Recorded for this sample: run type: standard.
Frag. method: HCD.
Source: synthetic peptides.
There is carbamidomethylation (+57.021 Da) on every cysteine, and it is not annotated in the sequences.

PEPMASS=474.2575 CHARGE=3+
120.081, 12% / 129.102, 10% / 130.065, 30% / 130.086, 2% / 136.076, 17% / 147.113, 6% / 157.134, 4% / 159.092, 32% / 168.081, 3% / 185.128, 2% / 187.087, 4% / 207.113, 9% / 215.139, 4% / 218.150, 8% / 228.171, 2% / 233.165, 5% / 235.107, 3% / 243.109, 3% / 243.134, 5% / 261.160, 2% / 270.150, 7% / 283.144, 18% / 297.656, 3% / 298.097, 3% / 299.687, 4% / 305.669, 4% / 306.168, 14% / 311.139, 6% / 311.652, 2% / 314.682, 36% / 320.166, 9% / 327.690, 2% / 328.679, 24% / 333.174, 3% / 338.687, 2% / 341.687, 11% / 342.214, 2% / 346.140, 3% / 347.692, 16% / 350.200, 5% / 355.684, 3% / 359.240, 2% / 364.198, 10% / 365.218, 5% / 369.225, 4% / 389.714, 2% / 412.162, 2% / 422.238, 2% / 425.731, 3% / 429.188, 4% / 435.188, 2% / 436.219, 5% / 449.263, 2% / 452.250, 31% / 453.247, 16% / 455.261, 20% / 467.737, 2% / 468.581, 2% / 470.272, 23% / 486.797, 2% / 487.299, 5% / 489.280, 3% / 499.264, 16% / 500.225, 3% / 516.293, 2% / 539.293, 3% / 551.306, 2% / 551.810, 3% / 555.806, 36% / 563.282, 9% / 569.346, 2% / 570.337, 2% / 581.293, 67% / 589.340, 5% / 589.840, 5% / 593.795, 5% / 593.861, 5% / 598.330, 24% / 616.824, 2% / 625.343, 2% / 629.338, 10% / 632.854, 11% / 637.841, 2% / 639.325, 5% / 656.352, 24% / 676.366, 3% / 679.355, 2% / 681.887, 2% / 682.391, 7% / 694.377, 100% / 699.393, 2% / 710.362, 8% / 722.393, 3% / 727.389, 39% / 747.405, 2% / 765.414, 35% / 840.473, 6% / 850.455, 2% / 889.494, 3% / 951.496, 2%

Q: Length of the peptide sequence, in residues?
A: It has 12 residues.

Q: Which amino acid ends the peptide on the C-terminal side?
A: K (lysine).

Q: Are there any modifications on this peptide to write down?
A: No.

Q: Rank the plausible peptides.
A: KVNQWALESFAK
Conf.: 99%
Also possible: none

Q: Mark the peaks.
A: y6 = 694.377, y5 = 581.293, b6 = 727.389, y7 = 765.414, Imm-W = 159.092, y4 = 452.250, b5++ = 328.679, b5 = 656.352, b4 = 470.272, y6++ = 347.692, int. QWAL = 499.264, b4-NH3 = 453.247, Imm-F = 120.081, y1-H2O = 129.102, b6++ = 364.198, b5-NH3++ = 320.166, int. SF-CO = 207.113, y5-H2O = 563.282, b6-NH3 = 710.362, y2 = 218.150, b7 = 840.473, y1 = 147.113, b5-NH3 = 639.325, y3 = 365.218, b10-NH3++ = 593.795, int. LE = 243.134, int. LE-CO = 215.139, int. AL-CO = 157.134, int. NQW = 429.188, b6-NH3++ = 355.684, y6-H2O = 676.366, int. NQ = 243.109, int. SF = 235.107, int. NQWA = 500.225, int. AL = 185.128, b3 = 342.214, a6 = 699.393, y8-NH3++ = 467.737, b2 = 228.171, int. ESFA = 435.188, precursor-NH3+++ = 468.581, y6-H2O++ = 338.687, y7-H2O = 747.405, y1-NH3 = 130.086, y8 = 951.496

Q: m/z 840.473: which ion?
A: What appears at m/z 840.473 is b7, namely the first 7 residues (KVNQWAL), charge 1+.

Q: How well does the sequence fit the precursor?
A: The computed m/z is 474.2576; the error is therefore -0.3 ppm.